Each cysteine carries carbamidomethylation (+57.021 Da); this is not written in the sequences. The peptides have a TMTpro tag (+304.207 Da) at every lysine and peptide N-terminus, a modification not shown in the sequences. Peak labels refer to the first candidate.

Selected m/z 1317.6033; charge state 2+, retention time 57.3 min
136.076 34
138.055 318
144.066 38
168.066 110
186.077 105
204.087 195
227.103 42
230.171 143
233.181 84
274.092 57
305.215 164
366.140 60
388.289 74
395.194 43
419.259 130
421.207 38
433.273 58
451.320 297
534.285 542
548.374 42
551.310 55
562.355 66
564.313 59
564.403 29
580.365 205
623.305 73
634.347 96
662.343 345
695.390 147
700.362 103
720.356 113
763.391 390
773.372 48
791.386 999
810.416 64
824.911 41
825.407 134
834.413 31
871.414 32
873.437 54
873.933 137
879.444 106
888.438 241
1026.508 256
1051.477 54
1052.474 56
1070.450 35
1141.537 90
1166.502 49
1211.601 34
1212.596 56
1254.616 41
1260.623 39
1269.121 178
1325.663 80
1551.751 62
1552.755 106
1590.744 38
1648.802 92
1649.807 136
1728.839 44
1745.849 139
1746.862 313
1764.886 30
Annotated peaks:
451.320  y1
580.365  y2
695.390  y3
810.416  y4
419.259  b1
534.285  b2
662.343  b3
791.386  b4
888.438  b5
562.355  y2-H2O
879.444  y5-H3PO4
1026.508  y6-H3PO4
1141.537  y7-H3PO4
1254.616  y8-H3PO4
1325.663  y9-H3PO4
1551.751  y11-H3PO4
1648.802  y12-H3PO4
824.911  y12-H3PO4^2
1745.849  y13-H3PO4
873.437  y13-H3PO4^2
773.372  b4-H2O
871.414  b5-NH3
634.347  a3
763.391  a4
227.103  int(EP)
395.194  int(PPEA)
421.207  int(EPPP)
623.305  int(PPEALD)
305.215  cleaved tag
1552.755  y11-H3PO4 isotope
1649.807  y12-H3PO4 isotope
Proposed peptides:
1. NDQEPPPEALDFS(ph)DDEK: high
Mass error: -4.2 ppm; Share of listed intensity explained: 64%; Backbone bonds with an ion: 9 of 16; Source protein: H/ACA ribonucleoprotein complex non-core subunit NAF1 (NAF1, Q96HR8); Protein positions: 303-319; Taxon: Homo sapiens; Precursor neutral mass: 2633.192 Da; Order not fixed by the main ion series: P6-S13

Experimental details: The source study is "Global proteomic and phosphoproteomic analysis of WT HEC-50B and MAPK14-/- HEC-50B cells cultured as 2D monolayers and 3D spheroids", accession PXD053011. The sample under study is from Homo sapiens. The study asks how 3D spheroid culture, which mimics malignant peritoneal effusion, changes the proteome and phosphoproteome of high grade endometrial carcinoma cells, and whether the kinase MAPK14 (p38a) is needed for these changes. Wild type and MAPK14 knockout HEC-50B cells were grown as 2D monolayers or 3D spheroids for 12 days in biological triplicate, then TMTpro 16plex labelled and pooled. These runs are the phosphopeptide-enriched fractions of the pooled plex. Conditions of this sample: strain: HEC-50B; material: cells; time: 12 days culture; extract: phosphopeptides (Fe-NTA enrichment); mixed conditions: wild type and MAPK14 knockout, 2D monolayer and 3D spheroid; fraction: 3. Protein cleavage by trypsin. Instrument = Orbitrap Exploris 480; fragmentation = HCD.